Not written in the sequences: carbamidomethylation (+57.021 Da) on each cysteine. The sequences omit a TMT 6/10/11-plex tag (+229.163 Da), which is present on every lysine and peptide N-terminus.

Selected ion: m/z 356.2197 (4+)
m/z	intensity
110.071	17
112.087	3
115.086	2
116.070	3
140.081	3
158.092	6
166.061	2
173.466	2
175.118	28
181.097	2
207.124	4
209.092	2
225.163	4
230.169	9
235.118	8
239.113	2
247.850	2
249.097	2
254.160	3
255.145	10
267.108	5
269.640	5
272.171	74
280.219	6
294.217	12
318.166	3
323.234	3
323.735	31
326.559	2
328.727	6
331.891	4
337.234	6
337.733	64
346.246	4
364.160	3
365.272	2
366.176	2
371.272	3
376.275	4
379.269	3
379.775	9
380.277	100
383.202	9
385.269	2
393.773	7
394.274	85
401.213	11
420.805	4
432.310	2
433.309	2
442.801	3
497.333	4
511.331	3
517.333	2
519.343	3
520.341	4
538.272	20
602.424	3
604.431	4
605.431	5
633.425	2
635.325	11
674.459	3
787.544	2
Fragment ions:
175.118,y1
272.171,y2
401.213,y3
538.272,y4
269.640,y4++
635.325,y5
318.166,y5++
294.217,b1++
674.459,b2
337.733,b2++
787.544,b3
394.274,b3++
442.801,b4++
511.331,b5++
158.092,y1-NH3
254.160,y2-H2O
255.145,y2-NH3
383.202,y3-H2O
328.727,b2-H2O++
385.269,b3-H2O++
207.124,int PH-CO
235.118,int PH
239.113,int HE-CO
249.097,int HE-H2O
267.108,int HE
364.160,int PHE
110.071,H immonium
112.087,R-NH3 immonium
230.169,cleaved tag
Possible identities:
1. KSIPHEPR - high
Calculated monoisotopic mass: 1420.8556 Da; Matched intensity: 63%; Cleavages seen: 7 of 7; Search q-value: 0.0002; Source protein: 60S ribosomal protein L25-like protein (CTHT_0023650, G0S507); Protein positions: 62-69; Neutral mass: 1420.850 Da

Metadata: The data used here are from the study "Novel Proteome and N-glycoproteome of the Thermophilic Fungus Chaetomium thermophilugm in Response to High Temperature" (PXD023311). Sample organism: Thermochaetoides thermophila. The sample: strain: CGMCC 3.17990; material: mycelium; medium: CCM medium; time: 3 days growth; temperature: 30, 50 and 55 °C mixed in one TMT set; fraction: 14. Digested with trypsin. Setup: Q Exactive Plus, HCD.